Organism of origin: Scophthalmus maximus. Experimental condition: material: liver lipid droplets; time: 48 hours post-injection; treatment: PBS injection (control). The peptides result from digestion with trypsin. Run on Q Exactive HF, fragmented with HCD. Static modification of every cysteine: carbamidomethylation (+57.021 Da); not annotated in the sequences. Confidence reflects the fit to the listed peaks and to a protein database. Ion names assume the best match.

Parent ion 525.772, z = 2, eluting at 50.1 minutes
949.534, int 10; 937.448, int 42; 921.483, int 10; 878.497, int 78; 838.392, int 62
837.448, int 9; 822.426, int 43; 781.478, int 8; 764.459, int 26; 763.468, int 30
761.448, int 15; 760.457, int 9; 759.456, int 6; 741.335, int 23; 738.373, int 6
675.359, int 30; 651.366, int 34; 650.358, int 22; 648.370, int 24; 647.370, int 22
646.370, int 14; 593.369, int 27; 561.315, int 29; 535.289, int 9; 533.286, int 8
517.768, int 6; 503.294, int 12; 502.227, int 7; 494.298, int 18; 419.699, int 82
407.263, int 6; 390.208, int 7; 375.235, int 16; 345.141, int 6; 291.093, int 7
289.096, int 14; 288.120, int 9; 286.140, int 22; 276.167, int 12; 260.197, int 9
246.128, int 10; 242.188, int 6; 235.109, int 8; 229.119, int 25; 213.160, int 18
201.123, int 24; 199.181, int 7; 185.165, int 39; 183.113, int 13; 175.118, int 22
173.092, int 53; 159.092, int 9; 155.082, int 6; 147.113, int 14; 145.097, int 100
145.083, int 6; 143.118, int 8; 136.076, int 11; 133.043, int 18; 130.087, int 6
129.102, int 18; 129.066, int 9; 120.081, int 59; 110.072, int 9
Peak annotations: {"y1": 175.118, "y2": 276.167, "y3": 375.235, "y4": 561.315, "y5": 675.359, "y6": 822.426, "y7": 937.448, "b2": 229.119, "a2": 201.123, "F immonium": 120.081, "W immonium": 159.092}
Proposed peptide: LDFNWVTR, probability 0.99
Matched intensity: 24% | Measured neutral mass: 1049.529 Da | Stretches of unproven order: none
Probable co-eluting peptide: TADGIVSFLK [z=2] - y1 147.113, b2 173.092, y2 260.197, b3 288.120, b4 345.141, y3 407.263, y4 494.298, y5 593.369, y7 763.468, y8 878.497, y9 949.534